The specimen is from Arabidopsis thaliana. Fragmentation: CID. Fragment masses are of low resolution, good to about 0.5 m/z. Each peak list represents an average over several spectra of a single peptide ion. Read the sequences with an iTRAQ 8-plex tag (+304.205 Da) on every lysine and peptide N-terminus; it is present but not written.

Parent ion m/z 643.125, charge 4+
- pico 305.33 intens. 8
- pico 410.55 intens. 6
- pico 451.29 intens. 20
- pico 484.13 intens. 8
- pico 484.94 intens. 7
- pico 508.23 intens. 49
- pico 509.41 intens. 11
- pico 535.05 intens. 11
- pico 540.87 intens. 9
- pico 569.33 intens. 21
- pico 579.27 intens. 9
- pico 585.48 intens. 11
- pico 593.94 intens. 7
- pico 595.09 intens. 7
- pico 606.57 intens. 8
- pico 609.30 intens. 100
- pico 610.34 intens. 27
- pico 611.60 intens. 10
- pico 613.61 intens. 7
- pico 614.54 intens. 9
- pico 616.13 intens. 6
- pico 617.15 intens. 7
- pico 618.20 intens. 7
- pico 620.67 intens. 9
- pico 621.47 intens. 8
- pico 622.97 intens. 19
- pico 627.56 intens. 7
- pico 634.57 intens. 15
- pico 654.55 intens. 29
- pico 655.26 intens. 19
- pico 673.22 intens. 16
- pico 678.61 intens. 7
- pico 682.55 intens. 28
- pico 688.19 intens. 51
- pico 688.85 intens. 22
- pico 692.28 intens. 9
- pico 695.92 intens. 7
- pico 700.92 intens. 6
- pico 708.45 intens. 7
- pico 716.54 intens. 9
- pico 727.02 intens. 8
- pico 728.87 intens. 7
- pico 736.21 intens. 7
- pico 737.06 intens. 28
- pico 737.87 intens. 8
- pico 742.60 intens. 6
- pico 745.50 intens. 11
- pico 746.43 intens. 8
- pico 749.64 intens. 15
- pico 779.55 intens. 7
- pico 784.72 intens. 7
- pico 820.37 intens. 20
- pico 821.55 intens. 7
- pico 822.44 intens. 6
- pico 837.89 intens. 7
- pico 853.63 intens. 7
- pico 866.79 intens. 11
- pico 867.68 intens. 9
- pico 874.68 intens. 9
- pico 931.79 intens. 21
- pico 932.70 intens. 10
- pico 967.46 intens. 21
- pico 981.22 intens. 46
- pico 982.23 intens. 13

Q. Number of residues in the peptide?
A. Residue count: 18.

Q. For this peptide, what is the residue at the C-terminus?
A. K (lysine).

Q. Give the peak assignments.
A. 451.29 = y1 | 508.23 = y2 | 609.30 = y3 | 305.33 = y3^2+ | 708.45 = y4 | 593.94 = y8^2+ | 745.50 = y11^2+ | 820.37 = b5 | 692.28 = b10^2+ | 874.68 = b13^2+ | 981.22 = b15^2+ | 967.46 = b6 or y15^2+ | 509.41 = y2 isotope | 610.34 = y3 isotope | 821.55 = b5 isotope

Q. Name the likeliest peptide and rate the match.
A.
1) LAM(ox)LAFLGFVVQHNVTGK [99%]

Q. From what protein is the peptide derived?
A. Chlorophyll a-b binding protein 4, chloroplastic (LHCA4, P27521), residues 211 to 228.